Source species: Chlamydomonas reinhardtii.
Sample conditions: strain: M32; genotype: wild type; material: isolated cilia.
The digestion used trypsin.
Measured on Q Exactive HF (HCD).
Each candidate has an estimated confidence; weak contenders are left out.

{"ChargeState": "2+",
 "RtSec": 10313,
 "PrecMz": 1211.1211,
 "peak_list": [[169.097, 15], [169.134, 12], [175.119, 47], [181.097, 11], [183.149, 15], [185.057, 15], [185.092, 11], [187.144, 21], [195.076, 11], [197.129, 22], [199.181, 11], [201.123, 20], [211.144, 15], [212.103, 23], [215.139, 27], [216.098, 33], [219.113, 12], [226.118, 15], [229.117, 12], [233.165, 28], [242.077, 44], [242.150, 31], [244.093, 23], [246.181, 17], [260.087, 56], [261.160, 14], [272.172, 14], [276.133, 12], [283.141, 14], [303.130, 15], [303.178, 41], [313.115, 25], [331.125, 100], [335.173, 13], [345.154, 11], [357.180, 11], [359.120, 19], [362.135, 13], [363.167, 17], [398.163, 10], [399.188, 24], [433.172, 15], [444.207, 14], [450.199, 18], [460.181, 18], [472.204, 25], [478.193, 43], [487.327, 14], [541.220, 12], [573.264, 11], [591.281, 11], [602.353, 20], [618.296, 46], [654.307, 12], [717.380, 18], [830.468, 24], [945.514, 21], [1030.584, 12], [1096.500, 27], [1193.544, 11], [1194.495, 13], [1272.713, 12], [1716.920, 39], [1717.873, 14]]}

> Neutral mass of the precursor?
2420.228 Da, i.e. (m/z − 1.00728) × 2.

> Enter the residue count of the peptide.
Residues: 23.

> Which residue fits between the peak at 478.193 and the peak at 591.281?
They sit 113.088 apart, and that matches leucine or isoleucine (L/I) (residue mass 113.084).

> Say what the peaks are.
246.181 is y2; 487.327 is y4; 602.353 is y5; 717.380 is y6; 830.468 is y7; 1030.584 is y9; 1272.713 is y11; 1717.873 is y16; 260.087 is b3; 331.125 is b4; 478.193 is b5; 591.281 is b6; 185.057 is b2-H2O; 242.077 is b3-H2O; 313.115 is b4-H2O; 460.181 is b5-H2O; 573.264 is b6-H2O; 303.130 is a4; 450.199 is a5; 216.098 is SGA internal; 276.133 is GAF internal; 357.180 is DQI internal; 359.120 is DDQ internal; 363.167 is SGAF internal; 472.204 is LDDQ internal

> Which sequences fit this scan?
DSGAFILGGTDDIQ(+0.98)TVLDDQIVK
Conf.: 85%
Next best: DSGAFILGGTDDIQTVLDDQIVK with an M+1 precursor (15%)

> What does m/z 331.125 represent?
The peak at m/z 331.125 belongs to b4, i.e. the first 4 residues (DSGA), charge 1+.

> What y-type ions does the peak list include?
y2, y4, y5, y6, y7, y9, y11 and y16.

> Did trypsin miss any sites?
The peptide contains none.

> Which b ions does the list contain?
b3, b4, b5 and b6.